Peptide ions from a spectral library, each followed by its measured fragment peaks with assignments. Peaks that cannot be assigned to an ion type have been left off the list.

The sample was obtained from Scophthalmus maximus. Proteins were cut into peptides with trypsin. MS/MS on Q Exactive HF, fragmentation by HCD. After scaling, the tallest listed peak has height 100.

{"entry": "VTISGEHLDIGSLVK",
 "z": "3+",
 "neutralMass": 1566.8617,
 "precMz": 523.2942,
 "mass_to_charge": [110.071, 129.102, 130.086, 147.113, 173.129, 201.122, 215.139, 246.181, 410.220, 491.287, 584.324, 618.831, 627.838, 675.378, 684.376, 711.376, 734.900, 844.511, 1104.562, 1254.664],
 "relInt": [20.7, 54.1, 34.9, 62.4, 31.8, 26.1, 8.7, 8.8, 30.2, 11.4, 9.3, 10.0, 53.5, 11.6, 41.8, 100.0, 22.6, 8.8, 7.9, 13.7],
 "ann": ["immonium H", "y1-H2O", "y1-NH3", "y1", "a2", "b2", "y4-NH3^2", "y2", "b8-H2O^2", "y9^2", "y11^2", "y12-H2O^2", "y12^2", "y13-H2O^2", "y13^2", "b14^2", "y14^2", "y8", "b11-H2O", "y12"]}
Estimated probability: 0.99